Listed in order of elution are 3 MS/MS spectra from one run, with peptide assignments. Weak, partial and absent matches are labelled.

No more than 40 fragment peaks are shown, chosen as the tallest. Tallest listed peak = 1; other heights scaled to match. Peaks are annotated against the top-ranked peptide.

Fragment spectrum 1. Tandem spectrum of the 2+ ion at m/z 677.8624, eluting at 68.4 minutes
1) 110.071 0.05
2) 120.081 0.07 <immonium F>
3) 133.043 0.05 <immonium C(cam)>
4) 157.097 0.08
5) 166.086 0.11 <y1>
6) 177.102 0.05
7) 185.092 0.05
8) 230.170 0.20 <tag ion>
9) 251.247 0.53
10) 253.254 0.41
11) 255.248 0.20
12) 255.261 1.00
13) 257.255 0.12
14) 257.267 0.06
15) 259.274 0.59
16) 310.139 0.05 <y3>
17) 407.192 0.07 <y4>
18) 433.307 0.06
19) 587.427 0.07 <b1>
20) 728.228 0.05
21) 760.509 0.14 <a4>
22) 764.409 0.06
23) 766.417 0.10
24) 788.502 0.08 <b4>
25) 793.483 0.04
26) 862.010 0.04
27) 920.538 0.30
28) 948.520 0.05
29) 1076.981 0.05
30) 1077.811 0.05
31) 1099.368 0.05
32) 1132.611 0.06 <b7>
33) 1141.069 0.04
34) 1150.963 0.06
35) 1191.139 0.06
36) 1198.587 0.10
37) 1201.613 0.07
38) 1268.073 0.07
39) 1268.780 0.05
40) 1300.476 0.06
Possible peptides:
* [+229.1629]-K[+229.1629]GGSC[+57.0215]PSGF, probability 90%

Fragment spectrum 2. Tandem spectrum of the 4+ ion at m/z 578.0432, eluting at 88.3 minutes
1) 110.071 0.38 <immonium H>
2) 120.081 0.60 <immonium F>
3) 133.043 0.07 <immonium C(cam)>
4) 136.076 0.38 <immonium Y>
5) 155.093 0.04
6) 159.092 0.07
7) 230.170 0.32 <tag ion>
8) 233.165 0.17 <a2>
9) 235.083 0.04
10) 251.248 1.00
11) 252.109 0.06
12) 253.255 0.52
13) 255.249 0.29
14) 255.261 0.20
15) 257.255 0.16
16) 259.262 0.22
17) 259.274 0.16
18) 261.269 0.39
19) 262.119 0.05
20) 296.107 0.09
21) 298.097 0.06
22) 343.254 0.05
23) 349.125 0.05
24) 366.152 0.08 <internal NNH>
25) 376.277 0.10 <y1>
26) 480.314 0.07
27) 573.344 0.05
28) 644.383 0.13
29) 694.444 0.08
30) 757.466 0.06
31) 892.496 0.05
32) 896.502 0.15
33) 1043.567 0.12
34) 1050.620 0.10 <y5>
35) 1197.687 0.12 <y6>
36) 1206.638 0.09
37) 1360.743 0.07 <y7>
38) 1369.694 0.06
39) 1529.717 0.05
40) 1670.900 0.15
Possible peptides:
* LFNNHC[+57.0215]YYFSDDK[+229.1629]K[+229.1629], probability 70%

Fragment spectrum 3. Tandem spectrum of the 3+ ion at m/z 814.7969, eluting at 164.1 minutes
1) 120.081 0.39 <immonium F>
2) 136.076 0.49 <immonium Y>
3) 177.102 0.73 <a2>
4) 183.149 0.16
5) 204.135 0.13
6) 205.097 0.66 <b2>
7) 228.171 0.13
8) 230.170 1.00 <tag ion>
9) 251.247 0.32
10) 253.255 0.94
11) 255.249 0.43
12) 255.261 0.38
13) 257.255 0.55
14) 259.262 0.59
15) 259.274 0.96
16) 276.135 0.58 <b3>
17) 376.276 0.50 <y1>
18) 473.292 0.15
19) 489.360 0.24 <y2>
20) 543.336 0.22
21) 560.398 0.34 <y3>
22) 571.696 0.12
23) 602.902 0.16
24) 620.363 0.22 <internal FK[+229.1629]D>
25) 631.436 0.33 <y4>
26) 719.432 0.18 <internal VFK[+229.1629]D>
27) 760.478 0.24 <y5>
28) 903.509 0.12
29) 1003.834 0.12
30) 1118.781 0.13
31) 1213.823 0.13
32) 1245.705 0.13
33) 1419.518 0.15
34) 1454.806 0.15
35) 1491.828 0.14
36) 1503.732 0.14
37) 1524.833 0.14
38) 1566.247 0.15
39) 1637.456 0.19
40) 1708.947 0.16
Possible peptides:
* GFAYIVFK[+229.1629]DPSEVEAALK[+229.1629], probability 90%

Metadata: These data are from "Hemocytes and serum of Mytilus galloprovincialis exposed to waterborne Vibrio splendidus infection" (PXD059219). This sample is of Mytilus galloprovincialis origin. Mediterranean mussels were challenged with waterborne Vibrio splendidus for 24 hours and hemolymph proteomes were compared with unchallenged controls. Hemocytes and serum were analysed separately, each as a TMT 10-plex of 5 control and 5 infected pools, fractionated into 8 high-pH fractions. Hemolymph pools centrifuged into hemocytes and serum; urea/thiourea/CHAPS lysis, acetone precipitation, TCEP/IAA, trypsin digestion; TMT-10plex labelling (5 control, 5 infected), high-pH reversed-phase fractionation into 8 fractions; nanoLC-MS/MS on LTQ-Orbitrap Elite. Sample conditions: run type: fraction series; material: hemocytes; tmt mix: 5 control and 5 Vibrio splendidus infected pools; fraction: high pH fraction 6. The peptides come from proteins digested with trypsin. What were the spectra measured on? LTQ Orbitrap Elite.